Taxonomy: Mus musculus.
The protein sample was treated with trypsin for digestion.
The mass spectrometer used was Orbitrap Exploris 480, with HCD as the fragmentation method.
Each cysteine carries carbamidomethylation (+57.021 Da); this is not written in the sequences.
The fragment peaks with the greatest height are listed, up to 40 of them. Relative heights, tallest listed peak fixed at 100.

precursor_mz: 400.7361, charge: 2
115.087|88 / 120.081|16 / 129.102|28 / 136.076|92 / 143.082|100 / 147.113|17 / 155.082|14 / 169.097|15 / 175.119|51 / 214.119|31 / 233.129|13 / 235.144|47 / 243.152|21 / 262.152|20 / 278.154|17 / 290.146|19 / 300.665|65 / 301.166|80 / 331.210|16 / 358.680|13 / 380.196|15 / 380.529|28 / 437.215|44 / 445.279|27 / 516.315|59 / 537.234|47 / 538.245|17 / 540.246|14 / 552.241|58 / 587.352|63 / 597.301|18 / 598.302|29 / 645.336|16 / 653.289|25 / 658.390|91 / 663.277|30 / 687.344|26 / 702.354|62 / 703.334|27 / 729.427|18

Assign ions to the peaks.
115.087,a(2)
129.102,y(1)-H2O
143.082,b(2)
147.113,y(1)
214.119,b(3)
445.279,y(5)
516.315,y(6)
587.352,y(7)
658.390,y(8)
729.427,y(9)

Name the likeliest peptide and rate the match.
AAAAAGAGLK - 0.99

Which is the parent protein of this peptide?
AHNAK nucleoprotein 2 (Ahnak2, A0A7N9VR94), residues 578 to 587.

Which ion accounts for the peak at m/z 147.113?
The peak at m/z 147.113 comes from y(1), that is, the last residue (K), charge 1+.

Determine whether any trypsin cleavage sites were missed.
No missed sites.

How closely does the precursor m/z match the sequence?
The deviation from the calculated m/z of 400.7349 is +3.1 ppm.